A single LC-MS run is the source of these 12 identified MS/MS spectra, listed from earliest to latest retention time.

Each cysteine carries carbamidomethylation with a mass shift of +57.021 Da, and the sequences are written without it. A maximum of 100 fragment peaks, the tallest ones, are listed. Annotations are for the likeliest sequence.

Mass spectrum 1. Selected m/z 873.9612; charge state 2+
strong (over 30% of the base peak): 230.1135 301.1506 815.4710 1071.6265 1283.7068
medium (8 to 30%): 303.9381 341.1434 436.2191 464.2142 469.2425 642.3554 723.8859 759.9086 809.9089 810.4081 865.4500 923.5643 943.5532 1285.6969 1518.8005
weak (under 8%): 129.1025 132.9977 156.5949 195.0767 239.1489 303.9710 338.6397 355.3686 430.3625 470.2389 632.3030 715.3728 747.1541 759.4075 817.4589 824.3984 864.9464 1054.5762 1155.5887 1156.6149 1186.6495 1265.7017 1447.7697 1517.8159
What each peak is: {"1283.7068": "y_12", "301.1506": "b_3", "815.4710": "y_8", "230.1135": "b_2", "1071.6265": "y_10", "642.3554": "y_12^2", "464.2142": "b_4", "436.2191": "a_4", "469.2425": "int PDQK", "723.8859": "y_13^2", "865.4500": "precursor-17^2", "341.1434": "int PDQ", "864.9464": "precursor-18^2", "1517.8159": "y_14", "129.1025": "y_1-18", "759.4075": "y_14^2", "1186.6495": "y_11", "1265.7017": "y_12-18", "715.3728": "y_13-17^2"}
Candidate sequences:
* TQAYPDQKPGTSGLRK - high
Modifications: none
Elemental formula: C75H123N23O25
Calculated mass: 1745.9060 Da
Taxon: Mus musculus
Residues whose order the peaks leave open: T1-Q2, Q7-K8, P9-K16

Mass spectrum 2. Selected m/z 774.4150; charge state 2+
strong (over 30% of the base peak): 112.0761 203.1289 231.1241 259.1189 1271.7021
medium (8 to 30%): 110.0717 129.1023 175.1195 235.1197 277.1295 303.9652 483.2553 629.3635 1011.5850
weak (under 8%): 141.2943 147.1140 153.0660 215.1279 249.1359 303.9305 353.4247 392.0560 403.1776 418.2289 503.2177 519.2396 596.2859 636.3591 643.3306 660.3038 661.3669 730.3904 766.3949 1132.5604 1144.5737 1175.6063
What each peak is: {"1271.7021": "y_11", "259.1189": "b_2-18", "112.0761": "a_1", "1011.5850": "y_9", "129.1023": "y_1-18", "629.3635": "y_5", "235.1197": "int HP", "110.0717": "H immonium", "277.1295": "b_2", "483.2553": "int PEQK", "249.1359": "a_2", "636.3591": "y_11^2", "519.2396": "b_4-18", "147.1140": "y_1"}
Candidate sequences:
* [Acetyl]-PHPYPALTPEQKK - high
Modifications: acetylation on the N-terminus
Elemental formula: C72H110N18O20
Calculated mass: 1546.8144 Da
Taxon: Mus musculus
Residues whose order the peaks leave open: P1-H2, P3-Y4, P5-T8, P9-K12

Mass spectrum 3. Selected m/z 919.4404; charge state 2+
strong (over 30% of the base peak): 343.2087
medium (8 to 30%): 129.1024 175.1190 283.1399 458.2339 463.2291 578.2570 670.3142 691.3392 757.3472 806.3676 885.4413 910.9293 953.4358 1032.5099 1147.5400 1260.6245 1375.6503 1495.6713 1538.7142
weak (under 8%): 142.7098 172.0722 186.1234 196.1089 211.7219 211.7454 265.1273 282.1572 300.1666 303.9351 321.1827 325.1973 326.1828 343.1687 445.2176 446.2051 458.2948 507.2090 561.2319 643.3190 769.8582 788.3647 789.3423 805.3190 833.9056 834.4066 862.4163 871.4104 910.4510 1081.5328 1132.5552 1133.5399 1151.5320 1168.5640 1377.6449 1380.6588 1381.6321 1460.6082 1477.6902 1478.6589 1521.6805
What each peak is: {"343.2087": "y_3", "757.3472": "y_7", "1032.5099": "y_9", "1495.6713": "b_13", "670.3142": "y_6", "1538.7142": "y_13", "1147.5400": "y_10", "458.2339": "y_4", "910.9293": "precursor-17^2", "283.1399": "b_3-17", "1375.6503": "y_12", "1260.6245": "y_11", "806.3676": "b_7", "885.4413": "y_8", "175.1190": "y_1", "463.2291": "b_4", "578.2570": "b_5", "691.3392": "b_6", "953.4358": "b_8", "1081.5328": "b_9", "186.1234": "int GK", "1168.5640": "b_10", "300.1666": "b_3", "282.1572": "b_3-18", "834.4066": "y_14^2 13C", "446.2051": "b_4-17", "862.4163": "y_15^2", "326.1828": "y_3-17", "769.8582": "y_13^2", "789.3423": "b_7-17", "833.9056": "y_14^2", "172.0722": "b_2", "561.2319": "b_5-17", "507.2090": "int YDLD", "1151.5320": "b_10-17", "325.1973": "y_3-18", "445.2176": "b_4-18", "788.3647": "b_7-18", "1521.6805": "y_13-17"}
Candidate sequences:
* NGKYDLDFKSPDDPAR - very high
Modifications: none
Elemental formula: C80H120N22O28
Calculated mass: 1836.8642 Da
Taxon: Mus musculus
Residues whose order the peaks leave open: P11-D12, P14-A15

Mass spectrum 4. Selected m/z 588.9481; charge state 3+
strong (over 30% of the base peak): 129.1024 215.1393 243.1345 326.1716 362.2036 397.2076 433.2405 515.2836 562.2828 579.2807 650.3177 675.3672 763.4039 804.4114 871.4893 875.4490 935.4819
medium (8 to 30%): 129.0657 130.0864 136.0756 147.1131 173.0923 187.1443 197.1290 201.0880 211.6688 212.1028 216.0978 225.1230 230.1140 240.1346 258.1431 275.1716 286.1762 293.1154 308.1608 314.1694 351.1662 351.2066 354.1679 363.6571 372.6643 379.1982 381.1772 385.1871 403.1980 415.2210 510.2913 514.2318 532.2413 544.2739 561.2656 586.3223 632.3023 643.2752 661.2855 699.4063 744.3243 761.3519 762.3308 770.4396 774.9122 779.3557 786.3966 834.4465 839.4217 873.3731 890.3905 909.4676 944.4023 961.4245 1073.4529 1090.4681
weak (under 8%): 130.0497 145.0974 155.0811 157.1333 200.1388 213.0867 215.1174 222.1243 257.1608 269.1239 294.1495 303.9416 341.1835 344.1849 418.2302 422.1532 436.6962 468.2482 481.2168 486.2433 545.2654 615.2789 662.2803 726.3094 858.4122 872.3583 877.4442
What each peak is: {"675.3672": "y_6", "562.2828": "y_5", "433.2405": "y_4", "875.4490": "y_8", "804.4114": "y_7", "129.1024": "y_1-18", "362.2036": "y_3", "661.2855": "b_5", "240.1346": "b_2", "890.3905": "b_7", "744.3243": "b_6-18", "173.0923": "y_3-17^2", "544.2739": "y_5-18", "258.1431": "y_2-17", "147.1131": "y_1", "532.2413": "b_4", "786.3966": "y_7-18", "1090.4681": "b_9", "385.1871": "b_3-18", "403.1980": "b_3", "514.2318": "b_4-18", "762.3308": "b_6", "1073.4529": "b_9-17", "275.1716": "y_2", "961.4245": "b_8", "372.6643": "b_6-18^2", "130.0864": "y_1-17", "314.1694": "int AEL", "136.0756": "Y immonium", "643.2752": "b_5-18", "944.4023": "b_8-17", "436.6962": "b_7-18^2", "257.1608": "y_2-18", "422.1532": "int YEE", "222.1243": "b_2-18", "481.2168": "b_8^2"}
Candidate sequences:
* [Gln->pyro-Glu]-QKYEETQAELEASQK - very high
Modifications: cyclisation to pyroglutamate on the N-terminus
Elemental formula: C75H117N19O30
Calculated mass: 1763.8214 Da
Taxon: Mus musculus
Residues whose order the peaks leave open: Q1-K2
Likely interfering peptide: EITALAPSTM[Oxidation]K, 2+, precursor 589.31. Ions: b_2 243.1345, y_2 294.1495, b_3 344.1849, b_4 415.2210, y_5 579.2807, y_6 650.3177, y_7 763.4039, y_9 935.4819

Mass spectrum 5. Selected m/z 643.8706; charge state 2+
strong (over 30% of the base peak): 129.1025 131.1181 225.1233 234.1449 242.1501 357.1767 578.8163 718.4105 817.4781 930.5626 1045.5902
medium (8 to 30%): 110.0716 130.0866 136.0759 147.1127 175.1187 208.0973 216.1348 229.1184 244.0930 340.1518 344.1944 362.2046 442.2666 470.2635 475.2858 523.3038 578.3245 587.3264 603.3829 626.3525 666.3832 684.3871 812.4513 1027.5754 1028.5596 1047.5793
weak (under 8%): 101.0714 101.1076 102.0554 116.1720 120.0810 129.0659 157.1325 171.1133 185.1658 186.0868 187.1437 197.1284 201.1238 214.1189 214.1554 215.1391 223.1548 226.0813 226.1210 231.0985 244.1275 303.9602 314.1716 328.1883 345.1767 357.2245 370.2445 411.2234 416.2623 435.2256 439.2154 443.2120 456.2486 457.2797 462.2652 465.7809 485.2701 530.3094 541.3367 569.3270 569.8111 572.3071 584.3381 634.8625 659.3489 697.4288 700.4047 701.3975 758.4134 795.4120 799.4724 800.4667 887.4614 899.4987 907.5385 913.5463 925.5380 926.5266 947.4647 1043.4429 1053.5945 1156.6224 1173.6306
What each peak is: {"1045.5902": "y_9", "242.1501": "b_2", "357.1767": "b_3", "817.4781": "y_7", "718.4105": "y_6", "129.1025": "y_1-18", "578.8163": "y_10-17^2", "225.1233": "b_2-17", "234.1449": "y_2", "930.5626": "y_8", "603.3829": "y_5", "475.2858": "y_4", "244.0930": "int QD", "587.3264": "y_10^2", "578.3245": "y_10-18^2", "147.1127": "y_1", "1028.5596": "y_9-17", "812.4513": "b_7", "470.2635": "b_4", "523.3038": "y_9^2", "340.1518": "b_3-17", "362.2046": "y_3", "229.1184": "int DL", "442.2666": "a_4", "130.0866": "y_1-17", "344.1944": "y_3-18", "216.1348": "y_2-18", "1027.5754": "y_9-18", "214.1554": "a_2", "1053.5945": "b_9", "345.1767": "y_3-17", "201.1238": "int DL-28", "328.1883": "int DLV", "101.0714": "Q immonium", "569.3270": "b_5", "1156.6224": "y_10-17", "244.1275": "int DK", "925.5380": "b_8", "485.2701": "int DKLQ", "456.2486": "int QDLV", "634.8625": "precursor-18^2", "443.2120": "int DLVD", "700.4047": "y_6-18", "799.4724": "y_7-18", "465.7809": "y_8^2", "541.3367": "a_5", "457.2797": "y_4-18", "370.2445": "int KLQ", "101.1076": "K immonium"}
Candidate sequences:
* LQDLVDKLQSK - very high
Modifications: none
Elemental formula: C56H99N15O19
Calculated mass: 1285.7242 Da
Taxon: Mus musculus
Residues whose order the peaks leave open: none

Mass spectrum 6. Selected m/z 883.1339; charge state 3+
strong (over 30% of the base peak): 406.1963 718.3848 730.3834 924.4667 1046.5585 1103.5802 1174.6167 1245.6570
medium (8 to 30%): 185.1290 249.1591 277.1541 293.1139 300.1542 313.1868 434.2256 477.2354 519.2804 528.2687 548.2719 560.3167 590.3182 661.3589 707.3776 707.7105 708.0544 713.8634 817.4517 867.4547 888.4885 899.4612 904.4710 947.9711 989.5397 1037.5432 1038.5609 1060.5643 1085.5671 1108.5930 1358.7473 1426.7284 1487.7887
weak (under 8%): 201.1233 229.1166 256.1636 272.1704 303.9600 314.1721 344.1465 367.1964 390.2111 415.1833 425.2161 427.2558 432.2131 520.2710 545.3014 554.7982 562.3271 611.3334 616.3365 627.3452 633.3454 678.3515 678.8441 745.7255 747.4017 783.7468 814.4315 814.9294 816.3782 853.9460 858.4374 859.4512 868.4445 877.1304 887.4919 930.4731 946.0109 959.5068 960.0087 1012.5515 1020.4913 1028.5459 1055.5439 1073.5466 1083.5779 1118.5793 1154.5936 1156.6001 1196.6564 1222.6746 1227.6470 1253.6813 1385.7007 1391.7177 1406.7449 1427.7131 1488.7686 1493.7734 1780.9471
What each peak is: {"1174.6167": "y_25^2", "730.3834": "y_8", "924.4667": "y_10", "1060.5643": "y_23^2", "300.1542": "b_3", "1108.5930": "y_12", "1037.5432": "y_11", "528.2687": "b_5", "867.4547": "y_9", "519.2804": "y_11^2", "904.4710": "y_20^2", "185.1290": "b_2", "313.1868": "int PSK", "434.2256": "y_9^2", "1426.7284": "b_15", "713.8634": "b_15^2", "554.7982": "y_12^2", "747.4017": "y_17^2", "1156.6001": "b_25-17^2", "344.1465": "int DLD", "1493.7734": "y_17", "960.0087": "y_21-17^2", "627.3452": "int PSKTNV", "1780.9471": "b_19", "611.3334": "y_13^2", "877.1304": "precursor-18^3", "1154.5936": "b_11", "959.5068": "b_20^2", "859.4512": "y_27^3", "256.1636": "int AIA", "1406.7449": "y_16", "853.9460": "y_19^2", "1055.5439": "b_10", "425.2161": "y_9-18^2", "678.3515": "b_14^2"}
Candidate sequences:
* ALDLDPSKTNVSGGAIALGHPLGGSGSR - very high
Modifications: none
Elemental formula: C112H187N35O39
Calculated mass: 2646.3725 Da
Taxon: Mus musculus
Residues whose order the peaks leave open: L4-D5, P6-K8, P21-R28
Likely interfering peptide: IYELAAGGTAVGTGLNTR, 2+, precursor 882.47. Ions: b_2 277.1541, y_3 390.2111, b_3 406.1963, y_5 560.3167, b_5 590.3182, b_6 661.3589, y_7 718.3848, y_8 817.4517, y_9 888.4885, y_10 989.5397, b_11 1046.5585, b_12 1103.5802, y_14 1245.6570, y_15 1358.7473, y_16 1487.7887, b_16 1488.7686

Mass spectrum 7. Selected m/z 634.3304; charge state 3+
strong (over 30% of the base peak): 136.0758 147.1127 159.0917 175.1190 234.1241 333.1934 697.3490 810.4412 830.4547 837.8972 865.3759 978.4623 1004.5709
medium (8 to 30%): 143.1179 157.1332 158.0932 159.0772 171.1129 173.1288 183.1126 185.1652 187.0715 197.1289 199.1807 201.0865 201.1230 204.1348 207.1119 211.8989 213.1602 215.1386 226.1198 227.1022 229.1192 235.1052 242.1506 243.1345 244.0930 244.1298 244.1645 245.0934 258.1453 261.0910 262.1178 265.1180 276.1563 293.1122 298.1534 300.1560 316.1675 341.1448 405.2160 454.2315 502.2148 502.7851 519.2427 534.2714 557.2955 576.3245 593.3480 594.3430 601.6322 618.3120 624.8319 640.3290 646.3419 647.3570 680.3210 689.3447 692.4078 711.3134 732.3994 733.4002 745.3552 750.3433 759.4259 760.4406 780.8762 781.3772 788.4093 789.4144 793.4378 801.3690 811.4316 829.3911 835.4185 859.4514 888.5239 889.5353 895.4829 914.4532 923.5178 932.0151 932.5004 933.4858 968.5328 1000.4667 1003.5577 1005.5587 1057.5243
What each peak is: {"147.1127": "y_1", "810.4412": "b_7", "697.3490": "b_6", "865.3759": "y_7", "978.4623": "y_8", "201.1230": "a_2", "624.8319": "b_11-18^2", "750.3433": "y_6", "229.1192": "b_2", "923.5178": "b_8", "576.3245": "b_10^2", "680.3210": "b_6-17"}
Candidate sequences:
* DLKPENILLDDNM[Oxidation]NIK - high
Modifications: oxidation on M13
Elemental formula: C81H137N21O29S
Calculated mass: 1899.9612 Da
Taxon: Mus musculus
Residues whose order the peaks leave open: D1-L2, K3-N6, D11-I15

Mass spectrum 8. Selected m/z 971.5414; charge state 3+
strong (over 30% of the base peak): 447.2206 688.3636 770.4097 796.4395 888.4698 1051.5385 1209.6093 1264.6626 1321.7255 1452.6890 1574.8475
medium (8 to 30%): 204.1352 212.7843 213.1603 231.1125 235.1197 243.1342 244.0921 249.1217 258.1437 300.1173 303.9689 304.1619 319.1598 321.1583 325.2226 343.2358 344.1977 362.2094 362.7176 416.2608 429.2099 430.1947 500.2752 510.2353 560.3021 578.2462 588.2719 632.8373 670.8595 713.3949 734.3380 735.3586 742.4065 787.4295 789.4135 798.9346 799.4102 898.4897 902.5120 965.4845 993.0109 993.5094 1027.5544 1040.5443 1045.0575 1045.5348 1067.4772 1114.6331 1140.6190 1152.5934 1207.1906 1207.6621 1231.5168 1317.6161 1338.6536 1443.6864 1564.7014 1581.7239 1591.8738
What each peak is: {"1574.8475": "y_15-17", "770.4097": "y_7", "1321.7255": "b_13", "796.4395": "y_15^2", "1027.5544": "y_9", "258.1437": "b_3", "787.4295": "y_15-18^2", "1591.8738": "y_15", "1045.0575": "y_20^2", "1207.1906": "y_23^2", "713.3949": "y_6", "325.2226": "int PVK", "416.2608": "y_3", "1140.6190": "y_10", "500.2752": "b_5"}
Candidate sequences:
* SLGIEPVKPIGTEPGPSILEKGPAELQR - high
Modifications: none
Elemental formula: C130H218N34O41
Calculated mass: 2911.6019 Da
Taxon: Mus musculus
Residues whose order the peaks leave open: S1-G3, I4-E5, P6-K8, P9-E13, P14-I18, E20-K21, P23-E25, L26-R28
Likely interfering peptide: FTIENEGTYTVQIQDGK, 2+, precursor 971.98. Ions: y_2 204.1352, b_2 249.1217, y_3 319.1598, y_4 447.2206, y_5 560.3021, y_6 688.3636, y_8 888.4698, y_9 1051.5385, y_11 1209.6093, y_12 1338.6536, y_13 1452.6890, y_14 1581.7239

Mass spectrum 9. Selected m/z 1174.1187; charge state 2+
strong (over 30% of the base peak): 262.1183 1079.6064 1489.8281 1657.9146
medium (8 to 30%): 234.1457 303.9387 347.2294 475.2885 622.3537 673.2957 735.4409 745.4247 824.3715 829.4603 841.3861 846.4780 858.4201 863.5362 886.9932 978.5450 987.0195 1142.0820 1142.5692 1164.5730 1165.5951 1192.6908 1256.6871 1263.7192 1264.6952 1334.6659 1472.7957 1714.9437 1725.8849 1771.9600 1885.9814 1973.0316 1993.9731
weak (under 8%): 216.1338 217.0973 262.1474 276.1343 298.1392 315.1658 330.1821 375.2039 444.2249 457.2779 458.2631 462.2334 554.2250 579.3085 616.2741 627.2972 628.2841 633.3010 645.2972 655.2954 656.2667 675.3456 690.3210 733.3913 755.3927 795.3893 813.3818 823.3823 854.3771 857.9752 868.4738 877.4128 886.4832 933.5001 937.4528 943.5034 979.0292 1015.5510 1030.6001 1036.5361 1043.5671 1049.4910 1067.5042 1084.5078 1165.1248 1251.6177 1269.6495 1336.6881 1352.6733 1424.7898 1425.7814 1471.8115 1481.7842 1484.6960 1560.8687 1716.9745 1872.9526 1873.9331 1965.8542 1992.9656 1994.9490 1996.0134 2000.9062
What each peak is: {"1489.8281": "y_13", "262.1183": "b_2", "1657.9146": "y_15", "1079.6064": "y_9", "622.3537": "y_5", "1165.5951": "precursor-17^2", "863.5362": "y_7", "234.1457": "y_2", "1263.7192": "y_11", "347.2294": "y_3", "1714.9437": "y_16", "1771.9600": "y_17", "841.3861": "b_9-17", "745.4247": "y_13^2", "475.2885": "y_4", "673.2957": "b_7-17", "987.0195": "y_19^2", "858.4201": "b_9", "829.4603": "y_15^2", "1192.6908": "y_10", "735.4409": "y_6", "1725.8849": "b_17", "1885.9814": "y_18", "1472.7957": "y_13-17", "1973.0316": "y_19", "616.2741": "b_6-17", "1165.1248": "precursor-18^2", "375.2039": "b_3", "1043.5671": "y_20^2", "857.9752": "y_16^2", "1560.8687": "y_14", "276.1343": "int FQ", "943.5034": "y_18^2", "458.2631": "y_4-17", "633.3010": "b_6", "690.3210": "b_7", "937.4528": "b_10-18", "315.1658": "int NIS", "627.2972": "int PEAITD", "1484.6960": "b_15", "886.4832": "y_17^2", "457.2779": "y_4-18", "462.2334": "b_4", "298.1392": "int APE", "1471.8115": "y_13-18", "1084.5078": "b_11", "1251.6177": "b_13-17", "444.2249": "b_4-18", "1872.9526": "b_18", "216.1338": "y_2-18"}
Candidate sequences:
* FNISNGGPAPEAITDKIFQISK - very high
Modifications: none
Elemental formula: C106H167N27O33
Calculated mass: 2346.2220 Da
Taxon: Mus musculus
Residues whose order the peaks leave open: F1-N2, P10-E11, T14-D15, S21-K22

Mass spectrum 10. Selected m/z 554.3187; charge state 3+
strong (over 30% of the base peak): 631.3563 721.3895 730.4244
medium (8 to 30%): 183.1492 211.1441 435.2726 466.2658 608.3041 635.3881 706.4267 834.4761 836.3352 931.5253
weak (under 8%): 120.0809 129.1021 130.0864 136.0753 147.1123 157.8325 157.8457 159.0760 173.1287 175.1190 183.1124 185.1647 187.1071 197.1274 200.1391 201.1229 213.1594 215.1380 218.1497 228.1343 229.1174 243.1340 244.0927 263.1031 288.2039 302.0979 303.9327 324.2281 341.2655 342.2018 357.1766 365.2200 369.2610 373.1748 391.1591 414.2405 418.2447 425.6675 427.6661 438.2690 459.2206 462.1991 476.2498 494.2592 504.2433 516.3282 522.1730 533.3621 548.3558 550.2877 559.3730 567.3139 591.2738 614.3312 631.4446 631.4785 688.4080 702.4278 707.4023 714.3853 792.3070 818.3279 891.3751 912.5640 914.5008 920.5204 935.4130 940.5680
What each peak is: {"631.3563": "b_5", "730.4244": "b_6", "721.3895": "y_6", "931.5253": "y_8", "183.1492": "int PI-28", "834.4761": "y_7", "466.2658": "y_8^2", "211.1441": "int PI", "608.3041": "y_5", "120.0809": "F immonium", "369.2610": "b_3", "129.1021": "y_1-18", "365.2200": "y_3", "516.3282": "b_4", "357.1766": "int LNE", "147.1123": "y_1", "940.5680": "b_8", "614.3312": "b_5-17", "201.1229": "y_2-17", "391.1591": "int NEF", "244.0927": "int NE", "567.3139": "int PILNE", "130.0864": "y_1-17", "218.1497": "y_2", "504.2433": "int LNEF", "213.1594": "int LV", "228.1343": "int LN", "494.2592": "y_4", "702.4278": "a_6", "263.1031": "int FD", "912.5640": "a_8", "438.2690": "int PILN", "591.2738": "y_5-17", "476.2498": "y_4-18", "183.1124": "y_3^2", "185.1647": "int LV-28", "714.3853": "int PILNEF", "462.1991": "int NEFA", "414.2405": "b_7^2", "200.1391": "y_2-18", "341.2655": "a_3", "197.1274": "int VP", "914.5008": "y_8-17", "459.2206": "int FDVP", "324.2281": "int PIL"}
Candidate sequences:
* RLVFDVPILNEFAK - very high
Modifications: none
Elemental formula: C79H125N19O20
Calculated mass: 1659.9348 Da
Taxon: Mus musculus
Residues whose order the peaks leave open: R1-V3

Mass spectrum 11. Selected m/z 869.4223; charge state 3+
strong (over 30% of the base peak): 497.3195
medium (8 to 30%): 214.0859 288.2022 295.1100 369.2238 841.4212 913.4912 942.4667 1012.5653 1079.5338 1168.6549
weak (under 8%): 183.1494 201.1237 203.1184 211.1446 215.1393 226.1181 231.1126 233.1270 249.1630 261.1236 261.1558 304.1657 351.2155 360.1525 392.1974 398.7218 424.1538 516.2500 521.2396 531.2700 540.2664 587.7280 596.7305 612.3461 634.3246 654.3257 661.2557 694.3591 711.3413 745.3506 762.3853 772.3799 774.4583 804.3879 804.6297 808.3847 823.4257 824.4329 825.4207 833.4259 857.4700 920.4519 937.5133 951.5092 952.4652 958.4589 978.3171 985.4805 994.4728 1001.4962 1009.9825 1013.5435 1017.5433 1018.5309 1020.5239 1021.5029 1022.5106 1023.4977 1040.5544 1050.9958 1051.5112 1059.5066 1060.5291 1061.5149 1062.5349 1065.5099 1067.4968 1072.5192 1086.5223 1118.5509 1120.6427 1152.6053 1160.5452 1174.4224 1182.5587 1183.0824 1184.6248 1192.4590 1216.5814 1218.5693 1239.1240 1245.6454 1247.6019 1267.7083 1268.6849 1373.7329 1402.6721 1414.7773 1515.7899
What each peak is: {"497.3195": "y_4", "913.4912": "y_8", "1168.6549": "y_11", "1012.5653": "y_9", "295.1100": "b_2", "424.1538": "b_3", "1174.4224": "b_9-18", "249.1630": "y_4^2", "1267.7083": "y_12", "1192.4590": "b_9", "231.1126": "b_2-64", "612.3461": "y_5", "351.2155": "int PPR", "978.3171": "b_7", "304.1657": "int FVG", "360.1525": "b_3-64", "1001.4962": "y_18-18^2", "1414.7773": "y_13"}
Candidate sequences:
* FM[Oxidation]EYEM[Oxidation]DLTFVGVVGMLDPPRK - high
Modifications: oxidation on M2 and oxidation on M6
Elemental formula: C117H180N26O35S3
Calculated mass: 2605.2267 Da
Taxon: Mus musculus
Residues whose order the peaks leave open: F1-M2, Y4-D7, L8-T9, G12-V13, G15-L17, P19-K22

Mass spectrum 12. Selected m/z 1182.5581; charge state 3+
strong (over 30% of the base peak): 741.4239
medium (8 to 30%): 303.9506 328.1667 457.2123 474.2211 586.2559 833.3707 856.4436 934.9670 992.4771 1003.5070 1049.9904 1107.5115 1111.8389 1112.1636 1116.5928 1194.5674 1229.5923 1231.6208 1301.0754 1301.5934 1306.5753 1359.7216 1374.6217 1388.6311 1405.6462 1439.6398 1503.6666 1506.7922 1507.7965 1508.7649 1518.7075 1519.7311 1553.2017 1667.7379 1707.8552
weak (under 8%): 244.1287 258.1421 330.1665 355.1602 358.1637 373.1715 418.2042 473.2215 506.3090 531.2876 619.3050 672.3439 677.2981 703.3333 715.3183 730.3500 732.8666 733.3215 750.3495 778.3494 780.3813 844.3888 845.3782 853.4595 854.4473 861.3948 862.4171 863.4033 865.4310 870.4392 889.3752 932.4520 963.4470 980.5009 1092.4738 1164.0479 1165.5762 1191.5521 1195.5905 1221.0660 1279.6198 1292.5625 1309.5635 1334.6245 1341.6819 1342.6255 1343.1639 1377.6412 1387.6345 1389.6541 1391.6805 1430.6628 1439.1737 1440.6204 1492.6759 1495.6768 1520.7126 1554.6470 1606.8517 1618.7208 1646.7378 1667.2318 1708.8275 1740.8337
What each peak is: {"1112.1636": "y_27^3 13C", "1374.6217": "y_22^2", "1667.7379": "y_27^2 13C", "1503.6666": "y_24^2", "1553.2017": "y_25^2", "1301.0754": "y_21^2", "1107.5115": "y_18^2", "992.4771": "y_16^2", "934.9670": "y_15^2", "1111.8389": "y_27^3", "1049.9904": "y_17^2", "1221.0660": "y_20^2", "1667.2318": "y_27^2", "1618.7208": "y_26^2", "870.4392": "y_14^2", "1164.0479": "y_19^2", "1292.5625": "y_21-17^2", "853.4595": "y_7", "780.3813": "b_7-18", "619.3050": "y_10-17^2", "1341.6819": "y_11", "506.3090": "y_4"}
Candidate sequences:
* LVPMVEEFCNLDDDELRESCLQAFEAFLR - high
Modifications: only the fixed ones
Elemental formula: C154H237N39O51S3
Calculated mass: 3544.6313 Da
Taxon: Mus musculus
Residues whose order the peaks leave open: L1-V2, L16-E18, S19-Q22, A23-E25, A26-R29

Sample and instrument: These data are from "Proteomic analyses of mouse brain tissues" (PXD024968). The sample originates from Mus musculus. Peptides were produced with trypsin as the protease. How were the spectra acquired? On Q Exactive HF, using HCD.